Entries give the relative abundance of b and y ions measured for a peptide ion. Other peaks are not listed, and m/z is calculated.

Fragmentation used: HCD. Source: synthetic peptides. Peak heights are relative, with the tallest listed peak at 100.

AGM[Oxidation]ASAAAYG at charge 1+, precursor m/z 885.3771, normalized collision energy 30
239.103;16 <y_2>
276.101;76 <b_3>
310.140;6 <y_3>
347.138;67 <b_4>
381.177;3 <y_4>
434.170;41 <b_5>
452.214;2 <y_5>
505.208;65 <b_6>
539.246;2 <y_6>
576.245;100 <b_7>
647.282;72 <b_8>
810.345;11 <b_9>

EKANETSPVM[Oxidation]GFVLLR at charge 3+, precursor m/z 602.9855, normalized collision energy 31
175.119;16 <y_1>
258.145;3 <b_2>
288.203;10 <y_2>
329.182;3 <b_3>
380.677;1 <b_7++>
401.287;27 <y_3>
426.244;9 <y_7++>
429.204;5 <b_8++>
443.225;3 <b_4>
475.778;2 <y_8++>
478.738;2 <b_9++>
500.355;38 <y_4>
524.305;37 <y_9++>
552.255;2 <b_10++>
567.821;6 <y_10++>
572.267;4 <b_5>
647.424;16 <y_5>
704.445;100 <y_6>
760.347;28 <b_7>
851.481;58 <y_7>
950.549;7 <y_8>
956.468;14 <b_9>
1047.602;4 <y_9>
1134.634;1 <y_10>
1160.525;2 <b_11>

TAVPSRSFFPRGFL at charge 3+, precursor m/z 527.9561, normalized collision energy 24
173.092;25 <b_2>
272.160;8 <b_3>
589.346;2 <y_5>
607.327;1 <y_10++>
655.854;100 <y_11++>
705.388;31 <y_12++>
740.907;5 <y_13++>

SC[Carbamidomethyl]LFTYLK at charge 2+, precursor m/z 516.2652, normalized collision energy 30
147.113;14 <y_1>
248.070;75 <b_2>
260.197;16 <y_2>
361.154;11 <b_3>
423.260;15 <y_3>
472.749;9 <y_7++>
524.308;26 <y_4>
671.376;70 <y_5>
784.460;100 <y_6>
944.491;4 <y_7>

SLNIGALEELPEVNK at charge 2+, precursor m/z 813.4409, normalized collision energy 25
147.113;3 <y_1>
201.123;11 <b_2>
261.156;19 <y_2>
315.166;59 <b_3>
360.224;6 <y_3>
428.250;21 <b_4>
485.272;6 <b_5>
489.267;2 <y_4>
556.309;14 <b_6>
586.320;80 <y_5>
656.361;5 <y_12++>
669.393;9 <b_7>
699.404;18 <y_6>
713.383;11 <y_13++>
798.436;5 <b_8>
828.446;24 <y_7>
927.478;9 <b_9>
957.489;45 <y_8>
1040.562;11 <b_10>
1070.573;41 <y_9>
1141.610;22 <y_10>
1198.631;100 <y_11>
1266.658;1 <b_12>
1311.715;17 <y_12>
1365.726;3 <b_13>
1425.758;5 <y_13>

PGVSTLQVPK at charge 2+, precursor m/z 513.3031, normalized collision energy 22
155.081;33 <b_2>
244.166;100 <y_2>
254.150;67 <b_3>
772.456;100 <y_7>
782.441;67 <b_8>
928.546;67 <y_9>

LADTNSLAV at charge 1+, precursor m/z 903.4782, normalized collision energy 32
185.128;49 <b_2>
189.123;15 <y_2>
300.155;70 <b_3>
302.207;4 <y_3>
401.203;51 <b_4>
515.246;33 <b_5>
602.278;100 <b_6>
715.362;28 <b_7>
786.399;15 <b_8>

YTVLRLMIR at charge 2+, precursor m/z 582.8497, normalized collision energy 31
175.119;100 <y_1>
265.118;29 <b_2>
288.203;8 <y_2>
364.187;3 <b_3>
401.260;9 <y_6++>
419.243;9 <y_3>
450.794;11 <y_7++>
477.271;3 <b_4>
495.794;2 <b_8++>
501.318;10 <y_8++>
532.328;30 <y_4>
633.372;13 <b_5>
688.429;3 <y_5>
746.456;4 <b_6>
877.496;36 <b_7>
990.581;71 <b_8>

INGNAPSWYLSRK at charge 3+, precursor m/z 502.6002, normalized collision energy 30
147.113;30 <y_1>
228.134;11 <b_2>
303.214;3 <y_2>
333.700;3 <y_5++>
390.246;10 <y_3>
470.256;8 <y_7++>
503.330;100 <y_4>
518.782;57 <y_8++>
554.301;20 <y_9++>
567.289;2 <b_6>
639.833;38 <y_11++>
666.393;26 <y_5>
680.344;8 <b_12++>
696.855;37 <y_12++>
852.473;9 <y_6>
939.505;11 <y_7>
1036.557;38 <y_8>
1107.595;6 <y_9>

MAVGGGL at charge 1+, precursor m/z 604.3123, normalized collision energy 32
132.102;9 <y_1>
189.123;32 <y_2>
203.085;100 <b_2>
246.145;19 <y_3>
302.153;31 <b_3>
303.166;44 <y_4>
359.175;11 <b_4>
402.235;52 <y_5>
416.196;6 <b_5>
473.218;5 <b_6>
473.272;6 <y_6>

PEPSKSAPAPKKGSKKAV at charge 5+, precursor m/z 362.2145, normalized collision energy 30
118.086;12 <y_1>
189.123;11 <y_2>
227.103;92 <b_2>
266.676;2 <y_5++>
270.145;4 <b_5++>
313.661;3 <b_6++>
314.875;15 <y_9+++>
317.218;13 <y_3>
324.155;6 <b_3>
338.554;2 <y_10+++>
349.179;75 <b_7++>
359.235;7 <y_7++>
364.201;5 <b_11+++>
370.905;46 <y_11+++>
394.584;3 <y_12+++>
397.706;7 <b_8++>
411.187;9 <b_4>
423.282;21 <y_8++>
433.224;1 <b_9++>
445.313;3 <y_4>
466.293;2 <y_14+++>
471.808;100 <y_9++>
495.303;7 <y_15+++>
507.327;28 <y_10++>
532.345;3 <y_5>
539.282;5 <b_5>
540.314;2 <b_16+++>
555.853;37 <y_11++>
589.367;16 <y_6>
591.372;3 <y_12++>
634.888;5 <y_13++>
717.462;24 <y_7>
845.557;6 <y_8>
942.609;6 <y_9>
1013.647;1 <y_10>

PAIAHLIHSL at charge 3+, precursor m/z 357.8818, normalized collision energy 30
110.071;100 <immonium H>
132.102;27 <y_1>
169.097;29 <b_2>
219.134;24 <y_2>
245.642;14 <b_5++>
282.181;15 <b_3>
353.218;8 <b_4>
356.193;23 <y_3>
358.726;10 <b_7++>
360.214;10 <y_6++>
395.732;10 <y_7++>
427.256;8 <b_8++>
452.274;7 <y_8++>
469.277;9 <y_4>
490.277;15 <b_5>
582.361;10 <y_5>
603.361;14 <b_6>
716.445;5 <b_7>
719.420;5 <y_6>
790.457;8 <y_7>